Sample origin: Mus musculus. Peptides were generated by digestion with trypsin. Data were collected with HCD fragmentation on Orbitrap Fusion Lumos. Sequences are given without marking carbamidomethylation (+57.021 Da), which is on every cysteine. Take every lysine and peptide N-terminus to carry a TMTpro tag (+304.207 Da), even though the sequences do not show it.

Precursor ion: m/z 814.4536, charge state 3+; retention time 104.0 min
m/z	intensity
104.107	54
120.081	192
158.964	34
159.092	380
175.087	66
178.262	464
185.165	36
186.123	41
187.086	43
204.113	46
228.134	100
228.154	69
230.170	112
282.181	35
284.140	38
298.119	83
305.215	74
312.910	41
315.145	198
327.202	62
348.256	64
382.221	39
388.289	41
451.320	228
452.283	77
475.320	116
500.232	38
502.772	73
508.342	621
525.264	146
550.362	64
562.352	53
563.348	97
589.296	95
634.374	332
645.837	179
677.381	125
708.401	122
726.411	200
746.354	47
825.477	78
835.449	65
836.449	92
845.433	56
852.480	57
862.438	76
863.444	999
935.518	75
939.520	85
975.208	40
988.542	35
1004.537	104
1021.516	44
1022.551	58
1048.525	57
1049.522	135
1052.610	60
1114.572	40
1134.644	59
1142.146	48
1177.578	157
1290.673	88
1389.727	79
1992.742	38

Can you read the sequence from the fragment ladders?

The precursor ion at m/z 814.4536 carries charge 3+, so its neutral mass is 2440.339 Da.

From a start of water plus a proton (19.018), the y ions read from the C-terminal end:
y1 451.320: +432.302 = K(+304.21)
y2 508.342: +57.022 = G
y? 726.411: +218.069 = a gap (could be A + M(+15.99), or M + S, in either order)
y? 825.477: +99.066 = V
y? 939.520: +114.043 = N
y? 1052.610: +113.090 = L/I
From the last y ion to the whole peptide (MH+): 1388.74 = a stretch of undetermined residues

b series, N-terminal residue first, counted from a proton (1.007):
b2 475.320: +474.313 = a gap (could be A + V, or G + L/I, after taking off the terminal +304.21, in either order)
b3 562.352: +87.032 = S
b4 677.381: +115.029 = D
b? 863.444: +186.063 = a gap (could be W, or A + D, or E + G, in either order)
b? 1049.522: +186.078 = W
b? 1177.578: +128.056 = Q
b? 1290.673: +113.095 = L/I
b? 1389.727: +99.054 = V

From these steps alone: <gap 474.313>SD<gap 186.063>WQLVLNV<gap 218.069>GK. L is written for L/I.

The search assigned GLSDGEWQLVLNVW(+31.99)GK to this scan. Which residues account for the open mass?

(+304.21)-GL weighs 474.313, for the gap of 474.313.
GE weighs 186.064, for the gap of 186.063.
W(+31.99) weighs 218.069, for the gap of 218.069.
Its calculated mass is 2440.325 Da, and the precursor gives 2440.339.

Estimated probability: 90%
Annotation:
  863.444 b6
  508.342 y2
  159.092 Imm-W
  451.320 y1
  726.411 y3
  315.145 int(WQ)
  1177.578 b8
  1049.522 b7
  677.381 b4
  708.401 y3-H2O
  475.320 b2
  228.134 int(LN)
  1290.673 b9
  939.520 y5
  1389.727 b10
  825.477 y4
  305.215 intact tag
  835.449 a6
  327.202 int(VLN)
  1052.610 y6
  1134.644 y7-NH3
  845.433 b6-H2O
  562.352 b3